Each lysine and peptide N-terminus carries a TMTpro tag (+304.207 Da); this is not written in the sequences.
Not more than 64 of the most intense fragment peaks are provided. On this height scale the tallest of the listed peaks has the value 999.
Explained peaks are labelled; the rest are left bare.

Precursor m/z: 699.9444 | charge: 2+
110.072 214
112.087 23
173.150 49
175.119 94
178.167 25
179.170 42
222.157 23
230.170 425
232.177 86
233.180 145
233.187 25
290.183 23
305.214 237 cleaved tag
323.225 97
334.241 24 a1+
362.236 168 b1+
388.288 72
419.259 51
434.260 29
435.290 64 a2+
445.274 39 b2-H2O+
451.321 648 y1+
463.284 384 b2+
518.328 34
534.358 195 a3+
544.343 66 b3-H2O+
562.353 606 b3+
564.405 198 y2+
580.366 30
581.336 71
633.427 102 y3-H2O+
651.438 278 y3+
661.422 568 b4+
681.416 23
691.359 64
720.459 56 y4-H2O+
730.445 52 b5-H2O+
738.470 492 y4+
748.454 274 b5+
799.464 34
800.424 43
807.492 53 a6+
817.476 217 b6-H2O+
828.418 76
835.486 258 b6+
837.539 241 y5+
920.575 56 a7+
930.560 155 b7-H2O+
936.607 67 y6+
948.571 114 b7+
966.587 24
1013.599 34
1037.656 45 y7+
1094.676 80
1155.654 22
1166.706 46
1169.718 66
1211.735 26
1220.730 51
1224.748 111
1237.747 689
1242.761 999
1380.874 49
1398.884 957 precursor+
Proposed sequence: GTVVSSIK (confidence 0.99)
Molecular formula: C50[13C]14H113N11[15N]4O18
Monoisotopic mass: 1397.8739 Da
Precursor error: +0.2 ppm
Intensity explained: 62%
Backbone bonds with an ion: 7 of 7
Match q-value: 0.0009
Protein match: Synaptopodin-2 (SYNPO2, Q9UMS6)
Location: 800-807
Organism: Homo sapiens
Stretches of unproven order: none

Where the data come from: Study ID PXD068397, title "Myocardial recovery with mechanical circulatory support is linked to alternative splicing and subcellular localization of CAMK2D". The sample was obtained from Homo sapiens. Protein digestion was performed with trypsin. Spectra from Q Exactive HF-X. Where isotope peaks gave a fragment's charge, it was converted to its singly charged m/z.